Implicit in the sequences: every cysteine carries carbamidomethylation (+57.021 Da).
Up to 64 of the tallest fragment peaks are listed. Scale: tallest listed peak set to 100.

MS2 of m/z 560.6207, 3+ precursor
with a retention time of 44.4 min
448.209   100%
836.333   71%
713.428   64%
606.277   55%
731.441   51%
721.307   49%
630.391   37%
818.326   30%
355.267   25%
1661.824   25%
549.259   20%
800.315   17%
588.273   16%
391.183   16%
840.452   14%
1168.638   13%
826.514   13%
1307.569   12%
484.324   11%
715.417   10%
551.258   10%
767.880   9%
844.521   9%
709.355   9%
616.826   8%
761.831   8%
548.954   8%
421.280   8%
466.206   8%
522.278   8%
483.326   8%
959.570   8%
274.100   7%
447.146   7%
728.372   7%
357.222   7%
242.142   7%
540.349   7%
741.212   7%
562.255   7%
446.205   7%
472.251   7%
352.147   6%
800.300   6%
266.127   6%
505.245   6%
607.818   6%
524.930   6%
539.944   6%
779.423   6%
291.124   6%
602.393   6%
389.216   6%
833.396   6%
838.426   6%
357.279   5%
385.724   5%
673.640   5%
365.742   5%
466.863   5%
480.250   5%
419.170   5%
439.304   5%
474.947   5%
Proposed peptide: KLLQFTLDDGTGTDR
Confidence: 0.99
Could also be: nothing close
Monoisotopic mass: 1678.8526 Da | Mass error: -7.3 ppm | Share of listed intensity explained: 65% | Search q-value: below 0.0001 | Observed mass: 1678.840 Da
Fragment matches: y4 = 448.209; y5 = 549.259; y6 = 606.277; y7 = 721.307; y8 = 836.333; b3 = 355.267; b4 = 483.326; b5 = 630.391; b6 = 731.441; b7 = 844.521; b11++ = 616.826; y5-H2O++ = 266.127; y6-H2O = 588.273; y7-H2O++ = 352.147; y8-H2O = 818.326; y9-H2O++ = 466.206; y12-H2O = 1307.569; b6-H2O = 713.428; b6-H2O++ = 357.222; b7-H2O = 826.514; b11-H2O++ = 607.818; internal-DGT = 274.100; internal-LQF = 389.216

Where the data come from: Enzymatic digestion was performed using trypsin.